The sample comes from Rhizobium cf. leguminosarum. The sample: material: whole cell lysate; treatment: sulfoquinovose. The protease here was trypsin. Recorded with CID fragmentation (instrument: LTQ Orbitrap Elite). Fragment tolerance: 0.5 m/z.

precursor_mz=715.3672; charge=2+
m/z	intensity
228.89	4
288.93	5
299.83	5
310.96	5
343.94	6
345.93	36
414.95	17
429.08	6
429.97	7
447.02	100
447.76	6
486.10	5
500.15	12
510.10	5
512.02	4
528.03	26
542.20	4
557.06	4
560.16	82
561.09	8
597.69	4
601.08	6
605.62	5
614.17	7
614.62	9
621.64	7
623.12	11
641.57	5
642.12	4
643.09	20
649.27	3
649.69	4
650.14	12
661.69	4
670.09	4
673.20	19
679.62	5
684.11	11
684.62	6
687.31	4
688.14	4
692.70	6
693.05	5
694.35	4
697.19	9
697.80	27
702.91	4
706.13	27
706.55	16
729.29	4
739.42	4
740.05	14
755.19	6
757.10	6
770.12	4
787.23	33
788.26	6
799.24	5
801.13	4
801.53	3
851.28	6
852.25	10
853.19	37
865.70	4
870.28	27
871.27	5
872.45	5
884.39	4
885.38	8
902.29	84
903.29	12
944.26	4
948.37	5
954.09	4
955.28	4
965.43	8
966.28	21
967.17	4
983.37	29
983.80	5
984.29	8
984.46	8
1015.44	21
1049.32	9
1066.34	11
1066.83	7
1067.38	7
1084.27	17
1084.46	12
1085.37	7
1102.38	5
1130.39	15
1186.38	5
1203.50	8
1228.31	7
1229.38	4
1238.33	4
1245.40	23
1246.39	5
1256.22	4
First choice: ALDDIDNLLTGNR
Chance of being right: 99%
Alternatives: none found
Mass error: -0.7 ppm; Intensity explained: 67%; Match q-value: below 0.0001
Peaks accounted for:
288.93 → y2
345.93 → y3
414.95 → b4
429.08 → y4-H2O
429.97 → y4-NH3
447.02 → y4
500.15 → a5
510.10 → b5-H2O
528.03 → b5
542.20 → y5-H2O
560.16 → y5
561.09 → y5 isotope
623.12 → y11++
643.09 → b6
673.20 → y6
706.13 → precursor-H2O++
740.05 → b7-NH3
757.10 → b7
787.23 → y7
788.26 → y7 isotope
852.25 → b8-H2O
853.19 → b8-NH3
870.28 → b8
871.27 → b8 isotope
902.29 → y8
903.29 → y8 isotope
955.28 → a9
966.28 → b9-NH3
967.17 → b9-NH3 isotope
983.37 → b9
1015.44 → y9
1066.34 → b10-H2O
1084.27 → b10
1130.39 → y10
1238.33 → b12-NH3
1245.40 → y11
1246.39 → y11 isotope